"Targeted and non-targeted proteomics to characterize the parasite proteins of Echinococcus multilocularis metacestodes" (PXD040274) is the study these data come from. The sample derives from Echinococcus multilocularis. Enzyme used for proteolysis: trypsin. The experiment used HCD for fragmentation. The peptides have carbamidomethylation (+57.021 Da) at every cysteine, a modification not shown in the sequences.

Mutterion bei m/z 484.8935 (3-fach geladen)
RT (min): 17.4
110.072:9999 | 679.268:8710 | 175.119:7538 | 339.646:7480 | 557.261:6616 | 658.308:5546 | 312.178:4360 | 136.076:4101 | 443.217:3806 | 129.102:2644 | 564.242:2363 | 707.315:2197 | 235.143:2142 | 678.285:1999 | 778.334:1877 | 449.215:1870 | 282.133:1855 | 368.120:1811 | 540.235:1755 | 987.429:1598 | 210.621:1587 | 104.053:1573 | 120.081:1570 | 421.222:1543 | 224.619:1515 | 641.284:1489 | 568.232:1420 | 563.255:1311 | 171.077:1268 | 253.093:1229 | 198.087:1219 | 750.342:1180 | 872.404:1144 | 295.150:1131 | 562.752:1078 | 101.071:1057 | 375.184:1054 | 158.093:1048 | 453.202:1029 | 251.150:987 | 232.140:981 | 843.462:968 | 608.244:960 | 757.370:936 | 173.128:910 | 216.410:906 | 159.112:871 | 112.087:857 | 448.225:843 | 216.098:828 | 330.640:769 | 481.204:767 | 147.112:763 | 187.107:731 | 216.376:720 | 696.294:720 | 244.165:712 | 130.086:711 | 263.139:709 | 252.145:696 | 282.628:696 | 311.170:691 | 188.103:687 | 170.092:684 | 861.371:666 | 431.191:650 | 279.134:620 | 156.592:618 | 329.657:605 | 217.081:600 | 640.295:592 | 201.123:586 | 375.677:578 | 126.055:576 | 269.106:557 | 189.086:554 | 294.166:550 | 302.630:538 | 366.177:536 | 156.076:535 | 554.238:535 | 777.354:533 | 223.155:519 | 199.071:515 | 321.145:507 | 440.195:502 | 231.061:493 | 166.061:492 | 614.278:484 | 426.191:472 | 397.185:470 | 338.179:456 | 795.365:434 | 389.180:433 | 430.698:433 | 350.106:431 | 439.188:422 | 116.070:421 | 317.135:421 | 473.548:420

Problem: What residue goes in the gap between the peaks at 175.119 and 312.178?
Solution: Difference 137.059, in line with histidine (H) (residue mass 137.059).

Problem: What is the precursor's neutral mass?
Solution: The calculation (m/z − 1.00728) × 3 returns 1451.659 Da.

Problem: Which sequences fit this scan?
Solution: QSLHDDVTNMHR
P(correct): 0.99

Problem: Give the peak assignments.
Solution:
y1: 175.119
y2: 312.178
y2(2+): 156.592
y3: 443.217
y4: 557.261
y4(2+): 279.134
y5: 658.308
y5(2+): 329.657
y6: 757.370
y7: 872.404
y8: 987.429
y9(2+): 562.752
b2: 216.098
b6: 696.294
b7: 795.365
y1-NH3: 158.093
y2-H2O: 294.166
y2-NH3: 295.150
y3-NH3: 426.191
y4-NH3: 540.235
y5-H2O: 640.295
y5-NH3: 641.284
y5-NH3(2+): 321.145
y9-NH3(2+): 554.238
b2-H2O: 198.087
b2-NH3: 199.071
b3-H2O: 311.170
b4-H2O: 448.225
b4-NH3: 449.215
b4-H2O(2+): 224.619
b5-H2O: 563.255
b5-NH3: 564.242
b5-H2O(2+): 282.133
b5-NH3(2+): 282.628
b6-H2O: 678.285
b6-NH3: 679.268
b6-H2O(2+): 339.646
b7-H2O: 777.354
b7-NH3: 778.334
b7-H2O(2+): 389.180
b8-NH3(2+): 440.195
a1: 101.071
a2: 188.103
internal-SL-CO: 173.128
internal-SL: 201.123
internal-LH-CO: 223.155
internal-DD: 231.061
internal-LH: 251.150
internal-HD: 253.093
internal-MH: 269.106
internal-LHD: 366.177
internal-HDD: 368.120
internal-LHDD: 481.204
imm(M): 104.053
imm(H): 110.072
imm(R-NH3): 112.087

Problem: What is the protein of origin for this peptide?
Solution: Major egg antigen p40 (onco2, B5BV14), residues 44 to 55.

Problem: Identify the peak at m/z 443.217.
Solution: Peak m/z 443.217 -> y3: the last 3 residues (MHR), charge 1+.

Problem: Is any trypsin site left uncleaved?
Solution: No.